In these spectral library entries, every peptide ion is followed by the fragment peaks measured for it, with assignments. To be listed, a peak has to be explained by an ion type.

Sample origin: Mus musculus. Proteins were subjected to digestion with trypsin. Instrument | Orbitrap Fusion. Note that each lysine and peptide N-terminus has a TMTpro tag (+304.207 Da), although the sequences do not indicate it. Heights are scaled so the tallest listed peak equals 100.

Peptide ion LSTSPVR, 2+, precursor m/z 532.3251
> 112.087; 5 (immonium R-NH3)
> 158.092; 11 (y1-NH3)
> 175.119; 100 (y1)
> 257.161; 12 (y2-NH3)
> 274.188; 5 (y2)
> 284.161; 6 (int(SPV))
> 305.215; 9 (intact tag)
> 354.214; 69 (y3-NH3)
> 371.241; 27 (y3)
> 390.303; 11 (a1)
> 418.299; 30 (b1)
> 440.263; 5 (y4-H2O)
> 441.247; 16 (y4-NH3)
> 458.273; 13 (y4)
> 505.332; 14 (b2)
> 523.320; 7 (p-H2O++)
> 542.292; 5 (y5-NH3)
> 559.322; 7 (y5)
> 588.370; 15 (b3-H2O)
> 606.380; 25 (b3)
> 629.328; 7 (y6-NH3)
> 646.353; 24 (y6)
> 665.417; 15 (a4)
> 675.401; 43 (b4-H2O)
> 693.412; 58 (b4)
ID confidence: secure

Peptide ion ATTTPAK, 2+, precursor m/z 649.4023
> 305.216; 17 (intact tag)
> 348.257; 16 (a1)
> 376.253; 43 (b1)
> 451.322; 33 (y1)
> 477.302; 22 (b2)
> 522.358; 9 (y2)
> 550.354; 13 (a3)
> 560.338; 10 (b3-H2O)
> 578.349; 26 (b3)
> 619.412; 100 (y3)
> 661.385; 17 (b4-H2O)
> 679.398; 48 (b4)
> 720.462; 28 (y4)
> 821.510; 11 (y5)
> 922.556; 12 (y6)
ID confidence: secure

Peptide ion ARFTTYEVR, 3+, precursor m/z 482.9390
> 112.087; 7 (immonium R-NH3)
> 120.081; 28 (immonium F)
> 136.076; 38 (immonium Y)
> 158.093; 24 (y1-NH3)
> 175.119; 82 (y1)
> 257.162; 19 (y2-NH3)
> 265.119; 8 (int(TY))
> 266.681; 5 (b2++)
> 274.188; 100 (y2)
> 293.114; 10 (int(YE))
> 376.253; 9 (b1)
> 403.231; 6 (y3)
> 515.328; 20 (b2-NH3)
> 522.795; 10 (b6++)
> 566.294; 17 (y4)
> 587.315; 12 (b7++)
> 667.343; 19 (y5)
> 768.392; 20 (y6)
> 915.460; 28 (y7)
> 1054.538; 17 (y8-NH3)
ID confidence: secure